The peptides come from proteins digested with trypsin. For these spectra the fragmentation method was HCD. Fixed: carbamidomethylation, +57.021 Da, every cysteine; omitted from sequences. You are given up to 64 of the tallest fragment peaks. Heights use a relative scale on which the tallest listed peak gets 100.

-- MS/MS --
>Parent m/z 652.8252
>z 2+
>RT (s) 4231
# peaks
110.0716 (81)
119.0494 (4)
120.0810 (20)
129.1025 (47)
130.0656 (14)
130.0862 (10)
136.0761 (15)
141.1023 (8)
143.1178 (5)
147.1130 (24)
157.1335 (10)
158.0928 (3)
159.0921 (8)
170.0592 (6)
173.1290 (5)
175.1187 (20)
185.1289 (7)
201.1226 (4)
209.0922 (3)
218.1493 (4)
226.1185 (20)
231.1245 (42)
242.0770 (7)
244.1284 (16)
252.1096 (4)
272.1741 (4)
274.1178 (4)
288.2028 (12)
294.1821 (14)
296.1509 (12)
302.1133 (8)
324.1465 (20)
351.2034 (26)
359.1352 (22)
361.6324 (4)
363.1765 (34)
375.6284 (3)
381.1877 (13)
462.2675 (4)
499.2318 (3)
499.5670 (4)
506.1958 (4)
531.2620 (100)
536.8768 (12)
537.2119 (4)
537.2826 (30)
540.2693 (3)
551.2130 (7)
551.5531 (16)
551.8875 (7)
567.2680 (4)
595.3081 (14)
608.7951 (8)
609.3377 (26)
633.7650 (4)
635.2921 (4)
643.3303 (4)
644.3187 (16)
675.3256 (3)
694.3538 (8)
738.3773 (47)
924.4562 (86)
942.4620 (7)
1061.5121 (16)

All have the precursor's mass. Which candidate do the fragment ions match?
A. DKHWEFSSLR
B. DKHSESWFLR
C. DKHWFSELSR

Option: A; peptide: DKHWEFSSLR. b and y ions matched to peaks: 12 for A, 8 for B and 9 for C.

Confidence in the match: very high, 99%
Fragment matches: 110.0716 Imm-H, 120.0810 Imm-F, 158.0928 y1-NH3, 159.0921 Imm-W, 173.1290 internal SL-CO, 175.1187 y1, 201.1226 internal SL, 226.1185 b2-H2O, 244.1284 b2, 288.2028 y2, 296.1509 internal HW-CO, 324.1465 internal HW, 363.1765 b3-H2O, 381.1877 b3, 462.2675 y4, 531.2620 y8 2+, 567.2680 b4, 595.3081 y9 2+, 609.3377 y5, 738.3773 y6, 924.4562 y7, 1061.5121 y8